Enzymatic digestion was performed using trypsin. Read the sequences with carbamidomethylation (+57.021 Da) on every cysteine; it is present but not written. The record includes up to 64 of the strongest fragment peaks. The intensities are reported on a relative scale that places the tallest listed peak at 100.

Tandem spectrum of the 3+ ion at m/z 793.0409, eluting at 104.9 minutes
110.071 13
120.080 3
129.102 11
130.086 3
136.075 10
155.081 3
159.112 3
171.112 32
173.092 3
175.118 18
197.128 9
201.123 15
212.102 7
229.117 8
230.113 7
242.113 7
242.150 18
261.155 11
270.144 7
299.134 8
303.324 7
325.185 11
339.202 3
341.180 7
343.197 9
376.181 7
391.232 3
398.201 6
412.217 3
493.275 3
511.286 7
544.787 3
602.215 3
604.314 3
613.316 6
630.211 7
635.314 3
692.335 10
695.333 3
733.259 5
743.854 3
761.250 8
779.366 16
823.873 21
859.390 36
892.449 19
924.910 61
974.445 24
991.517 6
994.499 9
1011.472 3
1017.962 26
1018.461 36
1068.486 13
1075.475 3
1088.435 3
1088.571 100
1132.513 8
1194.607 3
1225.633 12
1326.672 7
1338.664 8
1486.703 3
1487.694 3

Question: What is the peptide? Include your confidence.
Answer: LGATSVMACCTHPVLSGPAYER
Est. probability: 0.99
Competing matches: none

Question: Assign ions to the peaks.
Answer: 110.071 (immonium H), 136.075 (immonium Y), 155.081 (internal GP), 171.112 (b2), 173.092 (internal AT), 175.118 (y1), 197.128 (internal PV), 201.123 (internal LS), 212.102 (internal GAT-H2O), 230.113 (internal GAT), 242.113 (internal SGP), 242.150 (b3), 325.185 (b4-H2O), 343.197 (b4), 412.217 (b5-H2O), 511.286 (b6-H2O), 544.787 (y10++), 604.314 (y11-H2O++), 613.316 (y11++), 635.314 (y5), 692.335 (y6), 743.854 (y13++), 779.366 (y7), 823.873 (y14++), 859.390 (y15++), 892.449 (y8), 924.910 (y16++), 974.445 (y17++), 991.517 (y9), 1017.962 (y18++), 1018.461 (y18++ M+1), 1068.486 (y19++), 1088.571 (y10), 1132.513 (y21++), 1225.633 (y11), 1326.672 (y12), 1486.703 (y13), 1487.694 (y13 M+1)

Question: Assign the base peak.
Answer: You are looking at y10 at m/z 1088.571, which corresponds to the last 10 residues (PVLSGPAYER), charge 1+.

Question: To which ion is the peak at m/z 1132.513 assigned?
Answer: At m/z 1132.513 the ion is y21++, which denotes the last 21 residues (GATSVMACCTHPVLSGPAYER), charge 2+.